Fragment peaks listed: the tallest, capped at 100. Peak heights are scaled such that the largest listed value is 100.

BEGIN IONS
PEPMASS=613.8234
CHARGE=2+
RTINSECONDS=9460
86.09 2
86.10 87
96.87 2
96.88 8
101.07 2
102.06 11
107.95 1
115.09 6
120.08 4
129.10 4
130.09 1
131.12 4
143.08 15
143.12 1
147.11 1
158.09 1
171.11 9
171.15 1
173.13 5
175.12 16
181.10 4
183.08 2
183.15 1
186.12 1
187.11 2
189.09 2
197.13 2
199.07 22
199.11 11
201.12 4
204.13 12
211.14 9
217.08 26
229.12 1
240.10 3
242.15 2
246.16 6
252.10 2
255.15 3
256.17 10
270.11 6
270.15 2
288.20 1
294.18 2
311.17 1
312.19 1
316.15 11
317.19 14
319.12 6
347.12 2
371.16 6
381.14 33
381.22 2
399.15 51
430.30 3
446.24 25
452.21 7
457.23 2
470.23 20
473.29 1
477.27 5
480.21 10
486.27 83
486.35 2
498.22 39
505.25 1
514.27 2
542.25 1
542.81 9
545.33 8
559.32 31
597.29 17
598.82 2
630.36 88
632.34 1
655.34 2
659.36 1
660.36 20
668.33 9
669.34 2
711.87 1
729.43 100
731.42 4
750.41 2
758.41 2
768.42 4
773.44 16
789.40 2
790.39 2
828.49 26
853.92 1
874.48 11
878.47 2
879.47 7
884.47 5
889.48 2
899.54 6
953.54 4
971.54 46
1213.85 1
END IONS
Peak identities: 175.12 (y1), 246.16 (y2), 317.19 (y3), 446.24 (y4), 559.32 (y5), 630.36 (y6), 729.43 (y7), 828.49 (y8), 183.08 (b2), 270.11 (b3), 399.15 (b4), 498.22 (b5), 597.29 (b6), 668.33 (b7), 158.09 (y1-NH3), 252.10 (b3-H2O), 381.14 (b4-H2O), 480.21 (b5-H2O), 371.16 (a4), 470.23 (a5), 115.09 (int. AA-CO), 143.08 (int. AA), 143.12 (int. VA-CO), 171.11 (int. VA), 189.09 (int. SE-CO), 199.07 (int. SE-H2O), 201.12 (int. EV-CO), 217.08 (int. SE), 229.12 (int. EV), 316.15 (int. SEV), 86.10 (imm(L/I)), 101.07 (imm(Q)), 102.06 (imm(E))
Proposed peptides:
1) [Gln->pyro-Glu]-QASEVVALEAAR - very strong, 99%
Chemical formula: C52H87N15O19; Theoretical neutral mass: 1225.6303 Da; Backbone bonds with an ion: 10 of 11; Precursor neutral mass: 1225.632 Da; Order taken from the database: Q1-A2

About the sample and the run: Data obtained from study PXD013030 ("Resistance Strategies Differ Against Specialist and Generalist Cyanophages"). Sample details: organism: Synechococcus; treatment: cyanophage infection. Proteolysis was carried out with trypsin. Instrument: Q Exactive, HCD.